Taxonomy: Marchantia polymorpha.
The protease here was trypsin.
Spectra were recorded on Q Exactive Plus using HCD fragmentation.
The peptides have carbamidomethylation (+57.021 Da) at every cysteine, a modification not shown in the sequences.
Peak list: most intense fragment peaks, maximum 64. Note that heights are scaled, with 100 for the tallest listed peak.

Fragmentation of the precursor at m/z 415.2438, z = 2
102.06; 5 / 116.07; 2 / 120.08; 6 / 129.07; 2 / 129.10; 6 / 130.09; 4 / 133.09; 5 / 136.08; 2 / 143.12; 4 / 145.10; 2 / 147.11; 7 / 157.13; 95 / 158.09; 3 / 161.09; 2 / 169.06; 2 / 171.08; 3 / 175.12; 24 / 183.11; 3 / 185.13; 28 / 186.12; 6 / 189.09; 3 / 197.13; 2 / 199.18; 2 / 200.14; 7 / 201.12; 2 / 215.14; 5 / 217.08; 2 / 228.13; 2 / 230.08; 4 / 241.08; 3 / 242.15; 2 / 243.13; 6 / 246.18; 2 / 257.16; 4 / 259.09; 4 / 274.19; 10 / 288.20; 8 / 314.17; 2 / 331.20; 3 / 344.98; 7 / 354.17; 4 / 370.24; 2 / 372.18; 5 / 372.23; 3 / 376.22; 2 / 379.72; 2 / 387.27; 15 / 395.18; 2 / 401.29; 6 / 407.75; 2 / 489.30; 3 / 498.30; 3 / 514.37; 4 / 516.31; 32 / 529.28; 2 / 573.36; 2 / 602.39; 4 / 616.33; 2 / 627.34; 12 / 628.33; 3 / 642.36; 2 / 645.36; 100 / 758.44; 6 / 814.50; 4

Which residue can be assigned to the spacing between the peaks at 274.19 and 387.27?
The difference is 113.08, which corresponds to leucine or isoleucine (L/I), residue mass 113.08.

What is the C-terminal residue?
R, arginine.

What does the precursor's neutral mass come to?
It comes to 828.473 Da, via (m/z − 1.00728) × 2.

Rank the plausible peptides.
1. ALEELVR, 99%

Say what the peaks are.
102.06 [imm. E], 157.13 [a2], 158.09 [y1-NH3], 175.12 [y1], 185.13 [b2], 215.14 [int(LE-CO)], 241.08 [int(EE-H2O)], 243.13 [int(LE)], 257.16 [y2-NH3], 259.09 [int(EE)], 274.19 [y2], 314.17 [b3], 354.17 [int(LEE-H2O)], 370.24 [y3-NH3], 372.18 [int(LEE)], 379.72 [y6++], 387.27 [y3], 498.30 [y4-H2O], 516.31 [y4], 627.34 [y5-H2O], 628.33 [y5-NH3], 645.36 [y5], 758.44 [y6]

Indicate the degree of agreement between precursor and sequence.
Expected m/z 415.2425; deviation +3.0 ppm.